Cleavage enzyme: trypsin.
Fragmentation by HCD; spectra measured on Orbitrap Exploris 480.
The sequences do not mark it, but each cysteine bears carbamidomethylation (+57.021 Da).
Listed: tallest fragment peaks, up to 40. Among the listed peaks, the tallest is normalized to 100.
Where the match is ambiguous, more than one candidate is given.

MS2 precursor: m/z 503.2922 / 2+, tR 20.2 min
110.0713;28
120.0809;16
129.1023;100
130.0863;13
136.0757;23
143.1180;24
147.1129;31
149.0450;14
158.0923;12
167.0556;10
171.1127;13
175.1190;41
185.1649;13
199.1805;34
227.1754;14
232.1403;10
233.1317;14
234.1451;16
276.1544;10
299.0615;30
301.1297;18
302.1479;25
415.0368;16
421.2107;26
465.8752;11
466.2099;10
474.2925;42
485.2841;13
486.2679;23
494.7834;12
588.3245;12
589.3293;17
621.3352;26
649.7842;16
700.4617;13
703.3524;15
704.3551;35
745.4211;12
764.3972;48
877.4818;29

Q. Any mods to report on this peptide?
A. None to report.

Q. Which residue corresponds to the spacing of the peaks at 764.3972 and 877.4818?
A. Peak-to-peak difference 113.0846; matches leucine or isoleucine (L/I), residue mass 113.0841.

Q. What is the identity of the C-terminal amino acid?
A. It is lysine (K).

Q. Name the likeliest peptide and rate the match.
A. {"KLSMQLASK": 0.99}

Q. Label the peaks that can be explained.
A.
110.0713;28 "unknown"
120.0809;16 "unknown"
129.1023;100 "y1-H2O"
130.0863;13 "y1-NH3"
136.0757;23 "unknown"
143.1180;24 "unknown"
147.1129;31 "y1"
149.0450;14 "unknown"
158.0923;12 "unknown"
167.0556;10 "unknown"
171.1127;13 "unknown"
175.1190;41 "unknown"
185.1649;13 "unknown"
199.1805;34 "unknown"
227.1754;14 "unknown"
232.1403;10 "unknown"
233.1317;14 "unknown"
234.1451;16 "y2"
276.1544;10 "unknown"
299.0615;30 "unknown"
301.1297;18 "unknown"
302.1479;25 "unknown"
415.0368;16 "unknown"
421.2107;26 "unknown"
465.8752;11 "unknown"
466.2099;10 "unknown"
474.2925;42 "unknown"
485.2841;13 "unknown"
486.2679;23 "unknown"
494.7834;12 "parent-NH3++"
588.3245;12 "unknown"
589.3293;17 "unknown"
621.3352;26 "unknown"
649.7842;16 "unknown"
700.4617;13 "unknown"
703.3524;15 "unknown"
704.3551;35 "unknown"
745.4211;12 "unknown"
764.3972;48 "y7"
877.4818;29 "y8"

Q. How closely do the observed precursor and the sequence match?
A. The calculated m/z comes out at 503.2917, for an error of +1.0 ppm.

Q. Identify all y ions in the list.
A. y1, y2, y7 and y8.

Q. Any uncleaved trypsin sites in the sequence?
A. No cut occurred after K1, so the count is 1.